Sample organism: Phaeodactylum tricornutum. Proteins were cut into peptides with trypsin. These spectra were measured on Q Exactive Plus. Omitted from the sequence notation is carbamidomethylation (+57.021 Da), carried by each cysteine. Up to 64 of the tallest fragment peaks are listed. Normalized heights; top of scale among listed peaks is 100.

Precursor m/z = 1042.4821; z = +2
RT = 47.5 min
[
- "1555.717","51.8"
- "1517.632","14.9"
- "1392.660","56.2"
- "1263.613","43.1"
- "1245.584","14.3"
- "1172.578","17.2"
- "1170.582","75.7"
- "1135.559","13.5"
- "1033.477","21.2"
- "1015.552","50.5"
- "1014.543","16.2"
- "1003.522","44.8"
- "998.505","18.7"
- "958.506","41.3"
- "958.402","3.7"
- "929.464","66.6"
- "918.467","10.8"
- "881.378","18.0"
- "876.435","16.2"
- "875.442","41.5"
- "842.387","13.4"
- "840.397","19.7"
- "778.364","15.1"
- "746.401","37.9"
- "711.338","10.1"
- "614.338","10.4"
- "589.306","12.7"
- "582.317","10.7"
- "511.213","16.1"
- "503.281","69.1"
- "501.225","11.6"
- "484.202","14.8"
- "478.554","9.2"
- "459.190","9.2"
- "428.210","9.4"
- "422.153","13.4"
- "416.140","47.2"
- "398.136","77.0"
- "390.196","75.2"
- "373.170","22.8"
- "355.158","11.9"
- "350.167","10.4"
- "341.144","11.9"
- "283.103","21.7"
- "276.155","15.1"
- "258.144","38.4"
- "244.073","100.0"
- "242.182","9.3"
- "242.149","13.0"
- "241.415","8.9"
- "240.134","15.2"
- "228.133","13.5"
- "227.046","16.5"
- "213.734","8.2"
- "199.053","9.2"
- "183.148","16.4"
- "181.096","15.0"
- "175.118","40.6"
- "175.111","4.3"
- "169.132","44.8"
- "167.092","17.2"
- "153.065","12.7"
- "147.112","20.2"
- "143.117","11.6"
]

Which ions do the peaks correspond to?
* 147.112 = y1 +K
* 276.155 = y2 +E
* 390.196 = y3 +N
* 503.281 = y4 +I
* 746.401 = y7 +SGV
* 875.442 = y8 +E
* 1263.613 = y11 +EMK
* 1392.660 = y12 +E
* 1555.717 = y13 +Y
* 778.364 = y13^2+
* 416.140 = b4
* 258.144 = y2-18
* 373.170 = y3-17
* 283.103 = b3-18
* 511.213 = b5-18
* 1033.477 = prec-18^2+
* 228.133 = internal IN
* 422.153 = internal YEE

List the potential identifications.
* EGNDLYEEMKESGVINEK 99%

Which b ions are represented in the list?
b4.

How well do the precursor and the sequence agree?
The m/z should be 1042.4781 in theory, so the error is +3.9 ppm.

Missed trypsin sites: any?
Missed after K10; count 1.